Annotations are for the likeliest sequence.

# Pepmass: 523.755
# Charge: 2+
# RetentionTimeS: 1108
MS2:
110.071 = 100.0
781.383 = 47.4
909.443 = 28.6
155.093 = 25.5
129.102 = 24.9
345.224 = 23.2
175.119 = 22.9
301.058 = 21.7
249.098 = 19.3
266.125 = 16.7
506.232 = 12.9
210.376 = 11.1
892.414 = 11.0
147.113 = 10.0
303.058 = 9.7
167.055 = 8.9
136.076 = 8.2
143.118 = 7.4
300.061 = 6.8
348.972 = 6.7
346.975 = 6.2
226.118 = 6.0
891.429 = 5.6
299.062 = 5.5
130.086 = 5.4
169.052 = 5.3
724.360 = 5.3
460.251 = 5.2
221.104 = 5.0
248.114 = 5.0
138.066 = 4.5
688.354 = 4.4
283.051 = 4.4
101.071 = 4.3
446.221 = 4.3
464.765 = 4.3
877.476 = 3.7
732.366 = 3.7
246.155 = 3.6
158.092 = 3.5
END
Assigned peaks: 101.071 -> Imm-Q | 110.071 -> Imm-H | 136.076 -> Imm-Y | 158.092 -> y(1)-NH3 | 175.119 -> y(1) | 246.155 -> y(2) | 248.114 -> b(2)-H2O | 249.098 -> b(2)-NH3 | 266.125 -> b(2) | 345.224 -> y(3) | 446.221 -> y(8)-H2O++ | 460.251 -> y(4) | 724.360 -> y(6) | 781.383 -> y(7) | 891.429 -> y(8)-H2O | 892.414 -> y(8)-NH3 | 909.443 -> y(8)
Peptide: HQGTYDVAR
Certainty: almost certain
Mods: none | Monoisotopic mass: 1045.4941 Da | Explained intensity: 61% | Cleavages seen: 7 of 8 | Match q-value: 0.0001 | Measured neutral mass: 1045.495 Da | Residues whose order the peaks leave open: T4-Y5

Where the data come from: Digestion of the proteins employed trypsin. For these measurements the instrument was Q Exactive HF.